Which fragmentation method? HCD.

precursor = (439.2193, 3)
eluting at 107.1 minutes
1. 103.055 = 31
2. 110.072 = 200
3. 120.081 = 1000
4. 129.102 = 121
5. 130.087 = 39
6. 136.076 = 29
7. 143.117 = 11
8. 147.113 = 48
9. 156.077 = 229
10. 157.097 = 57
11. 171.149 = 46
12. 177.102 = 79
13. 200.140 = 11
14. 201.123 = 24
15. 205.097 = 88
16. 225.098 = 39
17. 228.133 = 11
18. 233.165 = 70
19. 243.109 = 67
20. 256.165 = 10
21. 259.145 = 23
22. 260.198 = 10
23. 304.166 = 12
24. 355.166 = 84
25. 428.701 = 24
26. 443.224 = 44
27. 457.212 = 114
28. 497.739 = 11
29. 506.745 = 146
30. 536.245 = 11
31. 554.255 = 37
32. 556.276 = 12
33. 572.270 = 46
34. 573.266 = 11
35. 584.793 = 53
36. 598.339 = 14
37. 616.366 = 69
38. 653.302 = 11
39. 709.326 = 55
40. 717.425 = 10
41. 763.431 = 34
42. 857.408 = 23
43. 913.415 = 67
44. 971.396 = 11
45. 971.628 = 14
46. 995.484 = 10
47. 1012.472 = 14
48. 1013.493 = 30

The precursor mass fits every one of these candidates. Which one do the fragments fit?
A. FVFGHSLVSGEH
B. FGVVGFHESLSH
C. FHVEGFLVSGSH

(B)
Matched b and y ions by option: 2 for A, 14 for B and 3 for C.

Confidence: 99%
Fragment ions:
| m/z | ion |
|---|---|
| 156.08 | y1 |
| 243.11 | y2 |
| 443.22 | y4 |
| 572.27 | y5 |
| 709.33 | y6 |
| 355.17 | y6^2+ |
| 428.70 | y7^2+ |
| 913.42 | y8 |
| 457.21 | y8^2+ |
| 506.75 | y9^2+ |
| 556.28 | y10^2+ |
| 584.79 | y11^2+ |
| 205.10 | b2 |
| 304.17 | b3 |
| 225.10 | y2-18 |
| 554.26 | y5-18 |
| 497.74 | y9-18^2+ |
| 177.10 | a2 |
| 129.10 | int GV-28 |
| 157.10 | int GV |
| 201.12 | int SL |
| 256.17 | int GVV |
| 110.07 | Imm-H |
| 120.08 | Imm-F |